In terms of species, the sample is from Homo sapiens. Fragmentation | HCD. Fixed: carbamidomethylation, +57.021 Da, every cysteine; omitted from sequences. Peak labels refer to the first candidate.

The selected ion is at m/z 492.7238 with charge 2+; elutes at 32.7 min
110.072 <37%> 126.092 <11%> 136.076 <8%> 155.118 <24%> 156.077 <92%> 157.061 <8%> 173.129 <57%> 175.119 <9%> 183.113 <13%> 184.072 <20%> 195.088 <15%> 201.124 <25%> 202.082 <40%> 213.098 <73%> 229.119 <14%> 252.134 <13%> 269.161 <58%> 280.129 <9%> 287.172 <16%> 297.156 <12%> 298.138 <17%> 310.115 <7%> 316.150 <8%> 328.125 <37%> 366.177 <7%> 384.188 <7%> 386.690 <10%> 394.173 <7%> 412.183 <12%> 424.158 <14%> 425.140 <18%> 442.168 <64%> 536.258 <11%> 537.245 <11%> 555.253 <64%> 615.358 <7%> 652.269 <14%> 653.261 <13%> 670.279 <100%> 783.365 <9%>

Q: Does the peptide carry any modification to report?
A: The answer is no.

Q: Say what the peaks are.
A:
m/z 156.08: y1 +H
m/z 213.10: y2 +G
m/z 328.13: y3 +D
m/z 442.17: y4 +N
m/z 555.25: y5 +I
m/z 670.28: y6 +D
m/z 783.37: y7 +L
m/z 202.08: b3 +GGS
m/z 195.09: y2-H2O
m/z 310.12: y3-H2O
m/z 424.16: y4-H2O
m/z 425.14: y4-NH3
m/z 537.25: y5-H2O
m/z 652.27: y6-H2O
m/z 184.07: b3-H2O
m/z 297.16: b4-H2O
m/z 412.18: b5-H2O
m/z 173.13: int. SL-CO
m/z 183.11: int. SL-H2O
m/z 201.12: int. SL
m/z 229.12: int. LD
m/z 298.14: int. SLD-H2O
m/z 316.15: int. SLD
m/z 110.07: imm. H

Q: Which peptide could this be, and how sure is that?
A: GGSLDINDGH
Posterior probability: 0.99

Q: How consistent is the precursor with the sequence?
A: By calculation the m/z is 492.7227, which means an error of +2.2 ppm.

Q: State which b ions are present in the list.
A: b3.